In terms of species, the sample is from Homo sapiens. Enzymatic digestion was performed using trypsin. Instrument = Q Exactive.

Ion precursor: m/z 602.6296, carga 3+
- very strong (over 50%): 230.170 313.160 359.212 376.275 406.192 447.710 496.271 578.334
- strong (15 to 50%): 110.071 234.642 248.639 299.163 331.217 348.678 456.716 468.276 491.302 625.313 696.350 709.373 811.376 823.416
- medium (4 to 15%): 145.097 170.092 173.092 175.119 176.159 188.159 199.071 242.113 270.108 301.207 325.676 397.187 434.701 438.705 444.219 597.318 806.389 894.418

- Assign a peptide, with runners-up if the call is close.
  (tmt)-EHEADTANMSDK(tmt), near certain, 99%

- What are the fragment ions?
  {"y1": 376.275, "y2": 491.302, "y3": 578.334, "y4": 709.373, "y5": 823.416, "b1": 359.212, "b2": 496.271, "b2++": 248.639, "b3": 625.313, "b3++": 313.160, "b4": 696.350, "b4++": 348.678, "b5": 811.376, "b5++": 406.192, "b6++": 456.716, "y5-NH3": 806.389, "b5-H2O++": 397.187, "b6-H2O": 894.418, "b6-H2O++": 447.710, "a1": 331.217, "a2": 468.276, "a3": 597.318, "TA-CO internal": 145.097, "TA internal": 173.092, "H immonium": 110.071, "whole tag": 230.170}